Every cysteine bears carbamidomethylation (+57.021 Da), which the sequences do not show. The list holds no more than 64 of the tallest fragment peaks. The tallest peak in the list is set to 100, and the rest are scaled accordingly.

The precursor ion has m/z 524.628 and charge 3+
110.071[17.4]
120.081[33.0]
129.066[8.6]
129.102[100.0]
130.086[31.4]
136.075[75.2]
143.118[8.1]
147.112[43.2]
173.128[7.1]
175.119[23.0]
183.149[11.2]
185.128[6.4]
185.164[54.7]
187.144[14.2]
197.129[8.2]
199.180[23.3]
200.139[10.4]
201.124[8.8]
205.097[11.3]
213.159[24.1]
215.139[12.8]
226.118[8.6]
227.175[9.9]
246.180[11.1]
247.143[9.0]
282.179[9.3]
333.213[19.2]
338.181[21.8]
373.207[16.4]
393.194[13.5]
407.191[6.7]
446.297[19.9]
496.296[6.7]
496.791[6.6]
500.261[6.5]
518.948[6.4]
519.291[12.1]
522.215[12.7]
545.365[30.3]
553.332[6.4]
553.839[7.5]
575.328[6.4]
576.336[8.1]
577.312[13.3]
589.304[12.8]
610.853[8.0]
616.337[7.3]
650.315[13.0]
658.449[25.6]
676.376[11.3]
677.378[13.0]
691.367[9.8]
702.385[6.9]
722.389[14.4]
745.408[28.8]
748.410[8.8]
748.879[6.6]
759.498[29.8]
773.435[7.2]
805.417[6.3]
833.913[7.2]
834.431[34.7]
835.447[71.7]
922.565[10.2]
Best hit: KYDDKYTLVLSVK
Assignment confidence: 0.99
Modified residues: none; Formula: C73H118N16O22; Calculated monoisotopic mass: 1570.8607 Da; Protein match: Signal peptidase complex subunit 2 (A0A7M7T9H9); Protein positions: 135-147; Precursor neutral mass: 1570.862 Da; Order not fixed by the main ion series: Y2-D3
Interpreted peaks: {"y1-H2O": 129.102, "y1-NH3": 130.086, "imm Y": 136.075, "y1": 147.112, "y4-NH3++": 215.139, "y2": 246.180, "y3": 333.213, "b3": 407.191, "y4": 446.297, "p-NH3+++": 518.948, "b4": 522.215, "y5": 545.365, "b5": 650.315, "y6": 658.449, "y12++": 722.389, "y7": 759.498, "y8": 922.565}

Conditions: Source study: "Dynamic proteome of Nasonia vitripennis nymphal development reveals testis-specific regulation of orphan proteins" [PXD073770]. Organism of origin: Nasonia vitripennis. Digestion protease: trypsin. Recorded on Q Exactive HF.